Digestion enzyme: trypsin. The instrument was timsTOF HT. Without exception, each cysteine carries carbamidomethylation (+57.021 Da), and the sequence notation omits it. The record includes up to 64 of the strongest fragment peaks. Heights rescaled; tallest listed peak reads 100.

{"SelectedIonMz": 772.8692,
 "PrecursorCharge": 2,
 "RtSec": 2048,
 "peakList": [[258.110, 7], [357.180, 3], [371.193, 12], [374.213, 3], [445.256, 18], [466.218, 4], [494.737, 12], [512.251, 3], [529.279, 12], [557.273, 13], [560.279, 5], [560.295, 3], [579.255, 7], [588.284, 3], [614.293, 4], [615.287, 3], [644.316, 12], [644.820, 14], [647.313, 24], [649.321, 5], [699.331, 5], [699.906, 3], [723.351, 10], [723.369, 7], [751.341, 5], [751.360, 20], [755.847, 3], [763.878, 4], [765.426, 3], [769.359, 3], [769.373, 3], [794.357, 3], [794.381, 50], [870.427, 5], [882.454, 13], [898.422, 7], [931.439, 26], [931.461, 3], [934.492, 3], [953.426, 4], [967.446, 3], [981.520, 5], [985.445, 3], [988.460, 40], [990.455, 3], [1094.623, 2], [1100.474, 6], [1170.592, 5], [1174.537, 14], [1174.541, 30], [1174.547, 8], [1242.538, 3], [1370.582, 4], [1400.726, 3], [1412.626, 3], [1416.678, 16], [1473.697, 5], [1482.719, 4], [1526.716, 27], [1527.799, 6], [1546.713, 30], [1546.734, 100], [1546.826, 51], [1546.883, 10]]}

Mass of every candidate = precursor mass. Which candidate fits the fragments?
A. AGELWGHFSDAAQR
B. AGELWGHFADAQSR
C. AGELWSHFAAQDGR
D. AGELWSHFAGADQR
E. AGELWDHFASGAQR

It's A: AGELWGHFSDAAQR. Matched ions (b and y): 22 for A, 16 for B, 9 for C, 10 for D and 11 for E.

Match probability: 0.99
Matched peaks:
mz,ion
258.11,b(3)
371.19,b(4)
374.21,y(3)
445.26,y(4)
466.22,y(8) 2+
494.74,y(9) 2+
529.28,a(5)
557.27,b(5)
560.28,y(5)
579.26,y(10)-NH3 2+
614.29,b(6)
644.32,y(11) 2+
644.82,y(11) 2+ M+1
647.31,y(6)
751.36,b(7)
794.38,y(7)
870.43,a(8)
898.42,b(8)
931.44,y(8)
967.45,b(9)-H2O
985.45,b(9)
988.46,y(9)
1100.47,b(10)
1174.54,y(10)
1242.54,b(12)
1416.68,y(12)
1473.70,y(13)